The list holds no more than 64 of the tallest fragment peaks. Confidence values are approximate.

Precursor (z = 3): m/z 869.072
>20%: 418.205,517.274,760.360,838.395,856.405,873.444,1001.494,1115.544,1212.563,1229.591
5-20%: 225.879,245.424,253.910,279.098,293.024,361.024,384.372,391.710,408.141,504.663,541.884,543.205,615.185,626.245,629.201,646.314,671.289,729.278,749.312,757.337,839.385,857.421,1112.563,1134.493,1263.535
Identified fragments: YD internal (279.098), YDE internal (408.141), y3 (418.205), y4 (517.274), PSNDE internal (543.205), b6-H2O (626.245), y5 (646.314), b7 (757.337), y6 (760.360), b8-H2O (838.395), b8-NH3 (839.385), b8 (856.405), y7 (873.444), y8 (1001.494), y9 (1115.544), b10 (1134.493), y10-NH3 (1212.563), y10 (1229.591), b11 (1263.535)
Leading candidate: TPSNDELVYDELNNQINEVQDR [99%]
Formula: C108H169N31O44
Intensity explained: 77%
Organism: Saccharomyces cerevisiae
Precursor neutral mass: 2604.194 Da
Stretches of unproven order: T1-L7, Y9-D10, Q20-R22

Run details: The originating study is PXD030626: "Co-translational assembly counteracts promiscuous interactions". Origin (species): Saccharomyces cerevisiae. The study asks whether structural motifs in yeast nucleoporins drive co-translational assembly of nuclear pore subcomplexes. Quantitative mass spectrometry of StrepII-tagged Nsp1 pull-downs compared complex composition between Nup57 wild-type and Nup57 mutant strains (alpha-beta domain deletion and CCS1 chimeras with Nup82). The sample: material: affinity pull-down eluate. Proteins were digested with trypsin. Instrument | Orbitrap Fusion Lumos. Fragment m/z values are singly charged equivalents where a charge could be assigned, and as recorded otherwise.